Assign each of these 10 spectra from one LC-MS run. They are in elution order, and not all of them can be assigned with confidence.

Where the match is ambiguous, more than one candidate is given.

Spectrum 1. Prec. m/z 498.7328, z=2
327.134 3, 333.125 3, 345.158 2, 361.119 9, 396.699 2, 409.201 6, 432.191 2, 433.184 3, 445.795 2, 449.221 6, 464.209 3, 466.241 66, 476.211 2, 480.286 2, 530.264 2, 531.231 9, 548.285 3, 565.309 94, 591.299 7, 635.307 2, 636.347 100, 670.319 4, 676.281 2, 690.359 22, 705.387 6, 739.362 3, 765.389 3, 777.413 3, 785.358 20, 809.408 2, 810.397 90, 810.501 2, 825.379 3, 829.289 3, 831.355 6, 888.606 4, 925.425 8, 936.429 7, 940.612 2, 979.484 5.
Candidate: ADC[Propionamide]AVGSFR
Assignment confidence: 75%
Other contenders: none close
Labelled peaks: y4 at 466.241 | y5 at 565.309 | y6 at 636.347 | y7 at 810.397 | y8 at 925.425 | b3 at 361.119 | b5 at 531.231 | y4-NH3 at 449.221 | y5-NH3 at 548.285 | y7-H2O++ at 396.699 | a3 at 333.125 | internal-C[Propionamide]AV at 345.158

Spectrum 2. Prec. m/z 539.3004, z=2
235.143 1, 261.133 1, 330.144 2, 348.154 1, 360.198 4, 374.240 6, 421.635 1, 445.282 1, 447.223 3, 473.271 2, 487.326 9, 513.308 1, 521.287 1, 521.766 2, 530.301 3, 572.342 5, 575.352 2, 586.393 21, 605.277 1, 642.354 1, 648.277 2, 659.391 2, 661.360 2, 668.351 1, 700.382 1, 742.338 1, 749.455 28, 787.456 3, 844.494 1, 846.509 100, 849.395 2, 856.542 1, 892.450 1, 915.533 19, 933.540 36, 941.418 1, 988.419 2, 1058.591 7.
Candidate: GSSPYVIVQK
Assignment confidence: 99%
Other contenders: none close
Precursor mass error: -0.3 ppm
Labelled peaks: y3 at 374.240 | y4 at 487.326 | y5 at 586.393 | y6 at 749.455 | y7 at 846.509 | y8 at 933.540 | y8-H2O at 915.533 | p-H2O++ at 530.301 | internal-SPY-H2O at 330.144 | internal-SPY at 348.154 | internal-SPYV at 447.223 | internal-PYVIV at 572.342

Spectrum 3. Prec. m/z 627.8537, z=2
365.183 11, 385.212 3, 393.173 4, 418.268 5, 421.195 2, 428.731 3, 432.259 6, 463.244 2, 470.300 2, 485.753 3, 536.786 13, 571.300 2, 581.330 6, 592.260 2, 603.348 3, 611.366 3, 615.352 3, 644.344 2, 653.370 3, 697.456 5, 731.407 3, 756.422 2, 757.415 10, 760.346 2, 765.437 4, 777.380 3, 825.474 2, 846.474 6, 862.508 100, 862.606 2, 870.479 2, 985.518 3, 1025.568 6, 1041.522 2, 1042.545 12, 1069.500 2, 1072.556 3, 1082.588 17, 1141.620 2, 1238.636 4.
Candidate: IVGDIIVN[Deamidated]GEPK
Assignment confidence: 70%
Other contenders: none close
Labelled peaks: y7 at 757.415 | y8 at 870.479 | y9 at 985.518 | y10 at 1042.545 | y11 at 1141.620 | y11++ at 571.300 | b4 at 385.212 | b6 at 611.366 | b8 at 825.474

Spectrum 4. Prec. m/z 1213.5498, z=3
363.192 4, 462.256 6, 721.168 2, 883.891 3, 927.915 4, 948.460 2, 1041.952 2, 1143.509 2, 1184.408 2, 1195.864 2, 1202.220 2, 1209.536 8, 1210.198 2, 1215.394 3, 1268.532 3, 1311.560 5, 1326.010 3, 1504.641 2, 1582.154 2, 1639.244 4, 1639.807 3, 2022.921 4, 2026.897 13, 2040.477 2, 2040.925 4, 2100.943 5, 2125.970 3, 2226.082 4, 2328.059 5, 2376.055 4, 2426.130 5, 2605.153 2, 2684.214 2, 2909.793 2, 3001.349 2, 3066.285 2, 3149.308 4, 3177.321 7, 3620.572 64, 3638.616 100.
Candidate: TYTDGVC[Propionamide]GSGEAVTTVTASQTANSC[Carbamidomethyl]ASDSNGIVDTK
Assignment confidence: 30%
Other contenders: none close
Labelled peaks: y3 at 363.192 | y4 at 462.256 | y9 at 948.460 | y18++ at 927.915 | y20 at 2026.897 | y21 at 2125.970 | y23 at 2328.059 | y27 at 2684.214 | b13 at 1311.560 | b21 at 2100.943 | b32 at 3177.321 | p at 3638.616

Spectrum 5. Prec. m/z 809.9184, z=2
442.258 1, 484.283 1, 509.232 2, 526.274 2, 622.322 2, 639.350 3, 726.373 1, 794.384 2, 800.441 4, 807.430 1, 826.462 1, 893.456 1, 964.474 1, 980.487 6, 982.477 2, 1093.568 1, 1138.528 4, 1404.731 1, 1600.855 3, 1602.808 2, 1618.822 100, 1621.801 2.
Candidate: PSINNISVTC[Carbamidomethyl]ALSSR
Assignment confidence: 90%
Other contenders: none close
Precursor mass error: +4.8 ppm
Labelled peaks: y7 at 794.384 | y8 at 893.456 | y9 at 980.487 | y10 at 1093.568 | b6 at 639.350 | b7 at 726.373 | b5-NH3 at 509.232 | b6-NH3 at 622.322 | b8-H2O at 807.430 | p at 1618.822

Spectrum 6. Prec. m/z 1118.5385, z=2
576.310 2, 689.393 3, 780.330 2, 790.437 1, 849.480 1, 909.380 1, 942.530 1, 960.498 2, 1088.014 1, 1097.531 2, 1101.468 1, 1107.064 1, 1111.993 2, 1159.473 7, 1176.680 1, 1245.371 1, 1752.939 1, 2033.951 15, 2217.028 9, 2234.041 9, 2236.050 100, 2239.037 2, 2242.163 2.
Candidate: TTPLYLTSTVSYESNANSC[Carbamidomethyl]K
Assignment confidence: 90%
Other contenders: none close
Precursor mass error: +11.6 ppm
Labelled peaks: y7 at 780.330 | y8 at 909.380 | y10 at 1159.473 | y18 at 2033.951 | b5 at 576.310 | b6 at 689.393 | b7 at 790.437 | b9-H2O at 960.498 | p at 2236.050

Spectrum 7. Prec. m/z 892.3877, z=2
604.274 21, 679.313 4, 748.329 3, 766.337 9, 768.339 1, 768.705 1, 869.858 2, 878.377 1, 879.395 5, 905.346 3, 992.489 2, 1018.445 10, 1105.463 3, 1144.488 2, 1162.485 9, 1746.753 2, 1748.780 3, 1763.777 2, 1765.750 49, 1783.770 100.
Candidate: LDDKETSC[Carbamidomethyl]VNNC[Carbamidomethyl]AEK with an M+1 precursor
Assignment confidence: 35%
Other contenders: none close
Labelled peaks: b10 at 1162.485 | b10-H2O at 1144.488

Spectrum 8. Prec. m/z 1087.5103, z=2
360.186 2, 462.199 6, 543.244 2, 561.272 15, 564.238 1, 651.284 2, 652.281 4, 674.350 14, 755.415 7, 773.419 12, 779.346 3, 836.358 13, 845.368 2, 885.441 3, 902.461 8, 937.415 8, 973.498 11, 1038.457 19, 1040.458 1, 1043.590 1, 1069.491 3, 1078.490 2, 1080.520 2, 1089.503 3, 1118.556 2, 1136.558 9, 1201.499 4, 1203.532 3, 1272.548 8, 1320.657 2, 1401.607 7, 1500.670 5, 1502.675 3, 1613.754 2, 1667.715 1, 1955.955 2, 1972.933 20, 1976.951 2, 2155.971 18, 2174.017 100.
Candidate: SNPYVIVEAYTTGQSC[Carbamidomethyl]AADK
Assignment confidence: 99%
Other contenders: none close
Precursor mass error: +2.9 ppm
Labelled peaks: y5 at 564.238 | y6 at 651.284 | y7 at 779.346 | y8 at 836.358 | y9 at 937.415 | y10 at 1038.457 | y11 at 1201.499 | y12 at 1272.548 | y13 at 1401.607 | y14 at 1500.670 | y15 at 1613.754 | y18 at 1972.933 | b4 at 462.199 | b5 at 561.272 | b6 at 674.350 | b7 at 773.419 | b8 at 902.461 | b9 at 973.498 | b10 at 1136.558 | b7-H2O at 755.415 | b8-NH3 at 885.441 | b10-H2O at 1118.556 | b12-H2O at 1320.657 | p-H2O++ at 1078.490 | p at 2174.017

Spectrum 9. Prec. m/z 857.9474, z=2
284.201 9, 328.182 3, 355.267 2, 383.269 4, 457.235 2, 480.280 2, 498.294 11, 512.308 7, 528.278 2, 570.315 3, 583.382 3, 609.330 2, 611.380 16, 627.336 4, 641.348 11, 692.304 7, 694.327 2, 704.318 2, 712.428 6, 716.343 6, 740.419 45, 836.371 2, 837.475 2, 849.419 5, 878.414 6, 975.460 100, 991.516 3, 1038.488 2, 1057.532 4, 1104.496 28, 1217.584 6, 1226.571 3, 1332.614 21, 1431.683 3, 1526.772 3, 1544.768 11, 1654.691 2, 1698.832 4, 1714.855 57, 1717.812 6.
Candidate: no reliable match

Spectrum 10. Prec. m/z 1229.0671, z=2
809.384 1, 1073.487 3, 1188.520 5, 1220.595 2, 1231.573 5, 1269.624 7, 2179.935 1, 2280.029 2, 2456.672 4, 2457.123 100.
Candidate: SLQC[Propionamide]ADLDDGVPVTYLDDYGAR
Assignment confidence: 35%
Other contenders: none close
Labelled peaks: y7 at 809.384 | y9 at 1073.487 | y11 at 1269.624 | b11 at 1188.520 | p at 2457.123

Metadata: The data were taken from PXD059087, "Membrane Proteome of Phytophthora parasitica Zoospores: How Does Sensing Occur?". The sample was prepared from Phytophthora nicotianae. Recorded for this sample: material: zoospore cell body membrane fraction; time: zoospore stage; medium: V8 liquid medium, then 2% water agar for 7 days, zoospores released in water; extract: membrane-enriched (Mem-PER), SDS-PAGE gel band in-gel tryptic digest. Proteins were cut into peptides with trypsin. Spectrometer: timsTOF Pro.